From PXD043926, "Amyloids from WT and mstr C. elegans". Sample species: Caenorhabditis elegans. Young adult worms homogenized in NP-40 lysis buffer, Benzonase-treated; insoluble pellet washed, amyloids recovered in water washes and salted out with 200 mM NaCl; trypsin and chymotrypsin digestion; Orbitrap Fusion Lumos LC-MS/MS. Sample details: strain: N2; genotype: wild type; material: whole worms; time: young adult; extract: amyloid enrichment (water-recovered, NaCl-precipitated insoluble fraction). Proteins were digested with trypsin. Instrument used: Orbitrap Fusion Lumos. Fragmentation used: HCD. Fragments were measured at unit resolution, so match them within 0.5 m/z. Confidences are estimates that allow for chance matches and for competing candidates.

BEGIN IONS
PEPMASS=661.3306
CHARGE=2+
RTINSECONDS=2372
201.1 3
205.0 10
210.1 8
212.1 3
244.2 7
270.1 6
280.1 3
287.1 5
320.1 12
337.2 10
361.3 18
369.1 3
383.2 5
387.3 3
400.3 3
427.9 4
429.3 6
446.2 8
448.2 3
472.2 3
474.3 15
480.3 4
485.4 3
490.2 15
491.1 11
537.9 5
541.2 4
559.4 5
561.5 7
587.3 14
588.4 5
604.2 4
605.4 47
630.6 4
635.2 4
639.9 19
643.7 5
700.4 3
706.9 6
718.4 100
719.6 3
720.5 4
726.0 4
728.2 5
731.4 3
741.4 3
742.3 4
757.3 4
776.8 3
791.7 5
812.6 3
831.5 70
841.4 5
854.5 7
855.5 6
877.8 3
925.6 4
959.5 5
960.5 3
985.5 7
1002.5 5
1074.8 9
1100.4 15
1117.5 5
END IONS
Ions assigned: 205.0 b2 | 320.1 b3 | 361.3 y2 | 474.3 b4-NH3 | 490.2 y3 | 587.3 b5-NH3 or y4-H2O | 604.2 b5 | 605.4 y4 | 718.4 y5 | 831.5 y6 | 985.5 y7-NH3 | 1002.5 y7 | 1100.4 y8-NH3 | 1117.5 y8
Peptide matches:
#1 GFDK(carb)IIDEWR (90%)
PTMs: carbamylation on K4 | Theoretical neutral mass: 1320.6463 Da | Mass error: +0.3 ppm | Bonds covered: 7 of 9 | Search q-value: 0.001 | Species: Caenorhabditis elegans